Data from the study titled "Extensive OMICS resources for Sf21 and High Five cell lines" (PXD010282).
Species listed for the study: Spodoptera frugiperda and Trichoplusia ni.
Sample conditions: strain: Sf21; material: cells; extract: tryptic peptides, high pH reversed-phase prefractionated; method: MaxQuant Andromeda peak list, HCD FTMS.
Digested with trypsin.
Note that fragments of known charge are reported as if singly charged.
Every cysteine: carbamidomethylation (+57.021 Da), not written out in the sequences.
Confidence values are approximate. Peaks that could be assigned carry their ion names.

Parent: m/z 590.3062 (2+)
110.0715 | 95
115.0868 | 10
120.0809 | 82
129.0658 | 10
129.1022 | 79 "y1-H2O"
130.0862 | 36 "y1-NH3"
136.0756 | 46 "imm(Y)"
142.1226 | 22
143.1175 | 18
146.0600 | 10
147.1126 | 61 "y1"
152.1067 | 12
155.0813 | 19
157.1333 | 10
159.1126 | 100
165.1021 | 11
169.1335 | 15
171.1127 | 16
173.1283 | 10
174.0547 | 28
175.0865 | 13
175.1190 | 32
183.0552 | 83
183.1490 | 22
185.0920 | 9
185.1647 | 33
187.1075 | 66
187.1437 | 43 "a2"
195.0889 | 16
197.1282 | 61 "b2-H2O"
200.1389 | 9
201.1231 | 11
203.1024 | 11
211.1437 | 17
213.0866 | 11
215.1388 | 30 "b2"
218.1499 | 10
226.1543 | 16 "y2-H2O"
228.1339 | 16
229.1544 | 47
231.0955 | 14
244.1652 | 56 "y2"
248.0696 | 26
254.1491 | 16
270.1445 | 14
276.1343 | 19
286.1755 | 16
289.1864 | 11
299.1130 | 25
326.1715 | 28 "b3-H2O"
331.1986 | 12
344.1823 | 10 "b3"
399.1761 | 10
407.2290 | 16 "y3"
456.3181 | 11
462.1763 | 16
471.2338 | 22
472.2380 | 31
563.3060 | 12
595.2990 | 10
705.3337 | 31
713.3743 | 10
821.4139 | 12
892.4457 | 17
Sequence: LTELW(ox)NYPK (likely)